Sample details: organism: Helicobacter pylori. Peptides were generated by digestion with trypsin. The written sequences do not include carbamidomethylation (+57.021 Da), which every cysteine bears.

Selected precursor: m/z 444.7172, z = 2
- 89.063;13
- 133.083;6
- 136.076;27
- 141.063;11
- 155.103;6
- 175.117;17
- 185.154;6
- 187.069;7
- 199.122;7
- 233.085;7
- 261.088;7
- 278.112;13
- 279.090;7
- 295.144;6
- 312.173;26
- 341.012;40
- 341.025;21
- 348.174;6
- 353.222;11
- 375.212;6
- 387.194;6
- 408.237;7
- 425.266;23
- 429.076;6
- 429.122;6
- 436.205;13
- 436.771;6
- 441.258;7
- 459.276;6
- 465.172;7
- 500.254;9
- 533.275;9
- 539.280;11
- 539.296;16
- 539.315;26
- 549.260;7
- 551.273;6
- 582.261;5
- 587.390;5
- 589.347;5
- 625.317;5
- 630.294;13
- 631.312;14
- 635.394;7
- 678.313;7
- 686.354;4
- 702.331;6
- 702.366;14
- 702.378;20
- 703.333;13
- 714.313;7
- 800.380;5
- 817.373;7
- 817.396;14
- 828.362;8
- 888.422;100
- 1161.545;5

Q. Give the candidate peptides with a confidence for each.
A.
#1 ADYNIHR [99%]

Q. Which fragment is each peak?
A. y1 175.117 | y2 312.173 | y3 425.266 | y4 539.296 | y5 702.366 | y6 817.396 | b2 187.069 | b6 714.313 | y2-NH3 295.144 | y3-NH3 408.237 | y6-NH3 800.380 | precursor-NH3++ 436.205 | precursor 888.422 | imm. Y 136.076

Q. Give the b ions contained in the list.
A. b2 and b6.